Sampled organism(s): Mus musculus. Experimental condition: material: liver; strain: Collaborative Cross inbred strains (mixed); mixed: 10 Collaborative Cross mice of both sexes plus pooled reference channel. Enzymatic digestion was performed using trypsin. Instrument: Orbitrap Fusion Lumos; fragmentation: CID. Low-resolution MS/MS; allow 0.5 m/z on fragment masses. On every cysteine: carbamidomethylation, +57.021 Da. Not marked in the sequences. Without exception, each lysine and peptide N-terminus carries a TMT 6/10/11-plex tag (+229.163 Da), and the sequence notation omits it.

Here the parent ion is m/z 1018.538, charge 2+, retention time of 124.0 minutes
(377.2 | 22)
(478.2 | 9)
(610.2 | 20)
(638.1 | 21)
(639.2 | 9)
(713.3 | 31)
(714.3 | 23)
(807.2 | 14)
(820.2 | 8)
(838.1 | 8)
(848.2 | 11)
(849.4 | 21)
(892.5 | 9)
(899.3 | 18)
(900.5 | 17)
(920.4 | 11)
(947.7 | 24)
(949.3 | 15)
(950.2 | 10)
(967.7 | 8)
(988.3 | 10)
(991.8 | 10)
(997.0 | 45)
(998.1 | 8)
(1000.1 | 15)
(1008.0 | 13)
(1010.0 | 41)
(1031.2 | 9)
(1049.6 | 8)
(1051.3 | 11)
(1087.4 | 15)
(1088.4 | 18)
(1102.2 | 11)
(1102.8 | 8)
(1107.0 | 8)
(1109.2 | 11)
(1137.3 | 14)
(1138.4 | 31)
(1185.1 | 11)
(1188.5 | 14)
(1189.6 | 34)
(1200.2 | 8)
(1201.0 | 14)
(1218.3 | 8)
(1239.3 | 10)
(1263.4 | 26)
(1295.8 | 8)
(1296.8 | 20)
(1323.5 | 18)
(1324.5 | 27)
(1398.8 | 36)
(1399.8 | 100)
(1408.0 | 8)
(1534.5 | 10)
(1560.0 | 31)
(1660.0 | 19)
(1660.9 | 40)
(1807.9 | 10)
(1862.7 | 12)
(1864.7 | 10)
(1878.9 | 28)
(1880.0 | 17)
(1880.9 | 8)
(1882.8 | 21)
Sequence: FTCPLTGMWPINTLR
Estimated confidence: confident
PTMs: only the fixed ones
Calculated mass: 2035.0586 Da
Cleavages seen: 7 of 14
Precursor neutral mass: 2035.061 Da
Order not fixed by the main ion series: P4-L5, G7-M8, P10-R15
Fragment annotation: {"713.3": "y6", "899.3": "y7", "1087.4": "y9", "1188.5": "y10", "1398.8": "y12", "1660.0": "y14", "377.2": "b1", "478.2": "b2", "638.1": "b3", "848.2": "b5", "949.3": "b6", "1137.3": "b8", "1323.5": "b9", "988.3": "b7-H2O", "610.2": "a3", "820.2": "a5", "639.2": "b3 iso1", "950.2": "b6 iso1"}